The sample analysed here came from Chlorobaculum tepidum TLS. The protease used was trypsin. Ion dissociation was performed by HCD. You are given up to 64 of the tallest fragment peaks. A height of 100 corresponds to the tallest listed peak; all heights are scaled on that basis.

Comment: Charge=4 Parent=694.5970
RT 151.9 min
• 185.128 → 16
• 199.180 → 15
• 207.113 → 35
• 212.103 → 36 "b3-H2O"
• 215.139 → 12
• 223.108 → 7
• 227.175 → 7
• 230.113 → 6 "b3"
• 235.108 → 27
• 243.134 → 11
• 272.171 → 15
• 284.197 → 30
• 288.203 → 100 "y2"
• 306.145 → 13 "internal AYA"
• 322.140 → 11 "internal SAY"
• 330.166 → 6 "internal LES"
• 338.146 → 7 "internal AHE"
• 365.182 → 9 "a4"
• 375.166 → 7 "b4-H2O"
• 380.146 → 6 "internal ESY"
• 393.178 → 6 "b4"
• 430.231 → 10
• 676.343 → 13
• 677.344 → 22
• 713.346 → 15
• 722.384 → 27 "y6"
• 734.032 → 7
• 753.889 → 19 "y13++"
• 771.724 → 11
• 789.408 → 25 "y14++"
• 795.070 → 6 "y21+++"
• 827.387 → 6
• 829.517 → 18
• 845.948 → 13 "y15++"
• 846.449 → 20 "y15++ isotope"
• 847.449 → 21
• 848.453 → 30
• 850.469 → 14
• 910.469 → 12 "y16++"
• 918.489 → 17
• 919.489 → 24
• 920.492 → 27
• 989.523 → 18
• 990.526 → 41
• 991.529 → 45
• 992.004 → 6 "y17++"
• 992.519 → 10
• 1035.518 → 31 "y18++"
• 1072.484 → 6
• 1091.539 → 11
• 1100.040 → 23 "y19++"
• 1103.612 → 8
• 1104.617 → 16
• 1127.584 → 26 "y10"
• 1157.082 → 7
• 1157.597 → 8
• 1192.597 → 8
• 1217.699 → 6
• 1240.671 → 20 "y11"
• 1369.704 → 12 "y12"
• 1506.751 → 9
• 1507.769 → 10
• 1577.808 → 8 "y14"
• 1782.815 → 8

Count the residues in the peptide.
Length: 25 residues.

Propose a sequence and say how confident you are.
ASAYALESYEIAHELGGYKGYVDLR
Est. probability: 99%